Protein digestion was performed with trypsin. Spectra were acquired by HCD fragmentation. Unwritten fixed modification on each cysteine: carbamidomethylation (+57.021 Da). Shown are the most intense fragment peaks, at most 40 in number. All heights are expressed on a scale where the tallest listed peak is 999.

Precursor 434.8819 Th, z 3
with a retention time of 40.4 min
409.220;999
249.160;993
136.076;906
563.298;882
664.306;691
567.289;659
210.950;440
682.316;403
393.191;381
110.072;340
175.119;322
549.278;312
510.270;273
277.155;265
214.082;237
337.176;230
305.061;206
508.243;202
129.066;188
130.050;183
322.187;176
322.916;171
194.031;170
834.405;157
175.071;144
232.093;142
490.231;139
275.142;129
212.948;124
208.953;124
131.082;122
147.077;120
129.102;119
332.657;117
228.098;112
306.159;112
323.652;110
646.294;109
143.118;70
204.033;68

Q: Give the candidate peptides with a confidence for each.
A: {"YISSGLDGTSFR": 0.99}

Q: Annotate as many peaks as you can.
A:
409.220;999 [y(3)]
249.160;993 [a(2)]
136.076;906 [Y immonium]
563.298;882 [?]
664.306;691 [y(6)-18]
567.289;659 [y(5)]
210.950;440 [?]
682.316;403 [y(6)]
393.191;381 [?]
110.072;340 [?]
175.119;322 [y(1)]
549.278;312 [y(5)-18]
510.270;273 [y(4)]
277.155;265 [b(2)]
214.082;237 [SSG-18 internal]
337.176;230 [?]
305.061;206 [?]
508.243;202 [b(5)]
129.066;188 [?]
130.050;183 [?]
322.187;176 [y(2)]
322.916;171 [?]
194.031;170 [?]
834.405;157 [y(8)-18]
175.071;144 [SS internal]
232.093;142 [SSG internal]
490.231;139 [b(5)-18]
275.142;129 [y(5)-18(2+)]
212.948;124 [?]
208.953;124 [?]
131.082;122 [?]
147.077;120 [SS-28 internal]
129.102;119 [?]
332.657;117 [y(6)-18(2+)]
228.098;112 [?]
306.159;112 [?]
323.652;110 [?]
646.294;109 [?]
143.118;70 [?]
204.033;68 [?]